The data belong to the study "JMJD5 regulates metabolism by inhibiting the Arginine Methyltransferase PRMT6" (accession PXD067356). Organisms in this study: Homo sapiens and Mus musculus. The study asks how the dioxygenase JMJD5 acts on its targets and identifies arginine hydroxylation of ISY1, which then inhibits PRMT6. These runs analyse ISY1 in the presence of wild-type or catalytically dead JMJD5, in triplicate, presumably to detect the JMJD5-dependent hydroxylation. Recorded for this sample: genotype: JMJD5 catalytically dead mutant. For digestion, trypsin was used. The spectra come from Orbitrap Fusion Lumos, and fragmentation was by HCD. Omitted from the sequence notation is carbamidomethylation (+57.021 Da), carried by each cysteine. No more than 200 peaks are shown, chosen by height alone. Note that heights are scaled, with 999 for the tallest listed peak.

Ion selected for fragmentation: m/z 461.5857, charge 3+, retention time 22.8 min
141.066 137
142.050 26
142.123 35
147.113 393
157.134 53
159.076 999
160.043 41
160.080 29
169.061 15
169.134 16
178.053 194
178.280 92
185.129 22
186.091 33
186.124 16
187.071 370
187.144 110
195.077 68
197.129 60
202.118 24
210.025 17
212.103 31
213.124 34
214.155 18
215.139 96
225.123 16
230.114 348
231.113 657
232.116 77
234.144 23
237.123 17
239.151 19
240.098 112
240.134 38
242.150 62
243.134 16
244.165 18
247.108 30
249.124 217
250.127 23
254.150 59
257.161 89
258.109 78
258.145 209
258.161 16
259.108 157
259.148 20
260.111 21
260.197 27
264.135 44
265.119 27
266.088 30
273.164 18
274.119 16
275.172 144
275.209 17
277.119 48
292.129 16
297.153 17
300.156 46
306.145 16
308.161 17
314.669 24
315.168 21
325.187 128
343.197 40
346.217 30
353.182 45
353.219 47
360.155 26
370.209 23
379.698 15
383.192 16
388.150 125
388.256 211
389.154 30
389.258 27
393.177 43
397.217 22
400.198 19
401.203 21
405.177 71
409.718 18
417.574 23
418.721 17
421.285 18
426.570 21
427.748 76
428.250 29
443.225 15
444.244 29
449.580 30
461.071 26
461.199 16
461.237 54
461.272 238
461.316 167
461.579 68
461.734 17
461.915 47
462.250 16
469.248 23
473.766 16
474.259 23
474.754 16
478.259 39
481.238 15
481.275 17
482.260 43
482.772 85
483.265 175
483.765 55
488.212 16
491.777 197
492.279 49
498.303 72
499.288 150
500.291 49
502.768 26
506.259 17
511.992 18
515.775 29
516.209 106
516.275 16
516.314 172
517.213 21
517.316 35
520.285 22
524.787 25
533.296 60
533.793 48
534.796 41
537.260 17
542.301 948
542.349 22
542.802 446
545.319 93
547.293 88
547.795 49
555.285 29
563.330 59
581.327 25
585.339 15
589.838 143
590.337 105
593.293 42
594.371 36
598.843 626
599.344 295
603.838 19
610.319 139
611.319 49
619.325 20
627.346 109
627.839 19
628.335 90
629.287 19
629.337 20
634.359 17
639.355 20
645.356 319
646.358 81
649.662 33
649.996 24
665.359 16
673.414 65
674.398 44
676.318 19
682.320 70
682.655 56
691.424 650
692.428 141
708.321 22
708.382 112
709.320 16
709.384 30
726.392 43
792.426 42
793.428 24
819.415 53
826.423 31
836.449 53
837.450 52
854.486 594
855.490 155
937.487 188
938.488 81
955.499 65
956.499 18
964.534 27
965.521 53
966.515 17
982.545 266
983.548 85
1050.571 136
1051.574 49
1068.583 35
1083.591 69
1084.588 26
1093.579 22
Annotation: 147.113: y1; 275.209: y2; 594.371: y4; 691.424: y5; 346.217: y5++; 854.486: y6; 427.748: y6++; 982.545: y7; 491.777: y7++; 1083.591: y8; 542.301: y8++; 598.843: y9++; 634.359: y10++; 187.071: b2; 300.156: b3; 401.203: b4; 674.398: y5-NH3; 965.521: y7-NH3; 483.265: y7-NH3++; 533.296: y8-H2O++; 589.838: y9-H2O++; 169.061: b2-H2O; 383.192: b4-H2O; 159.076: a2; 157.134: internal AL-CO; 185.129: internal AL; 187.144: internal LT-CO; 197.129: internal LT-H2O; 202.118: internal TQ-CO; 212.103: internal TQ-H2O; 215.139: internal LT; 230.114: internal TQ; 264.135: internal QY-CO; 292.129: internal QY; 325.187: internal LTQ-H2O; 343.197: internal LTQ; 393.177: internal TQY; 506.259: internal LTQY; 545.319: internal PRYK; 160.080: a2 isotope; 428.250: y6++ isotope; 483.765: y7-NH3++ isotope; 492.279: y7++ isotope; 533.793: y8-H2O++ isotope; 542.802: y8++ isotope; 590.337: y9-H2O++ isotope; 599.344: y9++ isotope; 692.428: y5 isotope; 855.490: y6 isotope; 983.548: y7 isotope; 1084.588: y8 isotope
Peptide call: DALTQYPRYKK (99%)
Monoisotopic mass: 1381.7354 Da
Error: -0.1 ppm
Share of listed intensity explained: 50%
Cleavages seen: 9 of 10
Source protein: Transcription regulator protein BACH2 (BACH2, Q9BYV9)
Residues: 223-233